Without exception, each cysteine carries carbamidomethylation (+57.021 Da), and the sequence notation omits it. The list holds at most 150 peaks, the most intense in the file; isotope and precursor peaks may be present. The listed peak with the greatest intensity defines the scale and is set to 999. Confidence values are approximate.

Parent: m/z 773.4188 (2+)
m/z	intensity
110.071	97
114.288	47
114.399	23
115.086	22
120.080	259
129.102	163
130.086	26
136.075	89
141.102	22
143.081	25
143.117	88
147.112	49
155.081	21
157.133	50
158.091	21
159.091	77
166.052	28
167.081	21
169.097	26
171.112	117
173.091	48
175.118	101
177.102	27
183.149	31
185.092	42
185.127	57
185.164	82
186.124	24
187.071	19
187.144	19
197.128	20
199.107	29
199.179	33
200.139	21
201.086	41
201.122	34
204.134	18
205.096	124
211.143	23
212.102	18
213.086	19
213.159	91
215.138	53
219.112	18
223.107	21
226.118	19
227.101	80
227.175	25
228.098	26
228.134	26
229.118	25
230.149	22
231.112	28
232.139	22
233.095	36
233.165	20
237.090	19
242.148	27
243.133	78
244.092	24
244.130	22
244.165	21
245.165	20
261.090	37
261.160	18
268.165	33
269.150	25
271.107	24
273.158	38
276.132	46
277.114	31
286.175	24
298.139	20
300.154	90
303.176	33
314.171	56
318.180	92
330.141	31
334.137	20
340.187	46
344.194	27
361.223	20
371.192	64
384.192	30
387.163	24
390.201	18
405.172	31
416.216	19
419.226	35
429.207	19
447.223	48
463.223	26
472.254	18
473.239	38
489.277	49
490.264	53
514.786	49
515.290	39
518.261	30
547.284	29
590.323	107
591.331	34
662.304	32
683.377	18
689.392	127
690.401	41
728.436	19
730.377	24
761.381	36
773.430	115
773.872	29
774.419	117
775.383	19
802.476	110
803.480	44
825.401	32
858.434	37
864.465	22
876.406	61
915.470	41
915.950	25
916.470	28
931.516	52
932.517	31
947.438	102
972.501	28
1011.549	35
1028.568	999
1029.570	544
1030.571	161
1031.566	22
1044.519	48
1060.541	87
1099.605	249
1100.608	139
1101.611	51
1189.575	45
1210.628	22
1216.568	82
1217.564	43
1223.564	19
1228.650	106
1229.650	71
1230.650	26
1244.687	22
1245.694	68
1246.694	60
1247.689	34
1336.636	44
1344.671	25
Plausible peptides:
1) FGLEAPEIVTSVAGR [very high, 99%]
Modified residues: none
Elemental formula: C69H112N18O22
Calculated mass: 1544.8199 Da
Error: +2.1 ppm
Cleavages seen: 12 of 14
Neutral mass: 1544.823 Da
Stretches of unproven order: F1-G2, S11-V12
Labelled peaks:
175.118,y1
232.139,y2
303.176,y3
489.277,y5
590.323,y6
689.392,y7
802.476,y8
931.516,y9
1028.568,y10
514.786,y10 2+
1099.605,y11
1228.650,y12
205.096,b2
318.180,b3
447.223,b4
518.261,b5
158.091,y1-NH3
472.254,y5-NH3
1011.549,y10-NH3
1210.628,y12-H2O
429.207,b4-H2O
177.102,a2
419.226,a4
490.264,a5
141.102,internal AP-CO
143.117,internal GL-CO
169.097,internal AP
171.112,internal GL
173.091,internal EA-CO
185.164,internal IV-CO
199.107,internal PE-CO
201.086,internal EA
201.122,internal VT
213.159,internal IV
215.138,internal LE-CO
227.101,internal PE
228.134,internal VAG
243.133,internal LE
298.139,internal EAP
300.154,internal GLE
314.171,internal LEA
340.187,internal PEI
371.192,internal GLEA
120.080,imm F
515.290,y10 2+ 13C
591.331,y6 13C
690.401,y7 13C
803.480,y8 13C
932.517,y9 13C
1029.570,y10 13C
1030.571,y10 13C2
1031.566,y10 13C3
1100.608,y11 13C
1101.611,y11 13C2
1229.650,y12 13C
1230.650,y12 13C2
Probably co-isolated: LATAWEGFTKGDWQNEVNVR (3+, m/z 774.38): b2 185.127, b3 286.175, y6 730.377, y7 858.434, y8 1044.519, y10 1216.568

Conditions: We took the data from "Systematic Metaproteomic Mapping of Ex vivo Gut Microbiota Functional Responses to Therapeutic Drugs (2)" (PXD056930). The sample: organism: human gut metagenome; material: feces (ex vivo cultured gut microbiota). The digestion used trypsin. Fragmentation was carried out by HCD, with Orbitrap Exploris 480 as the instrument.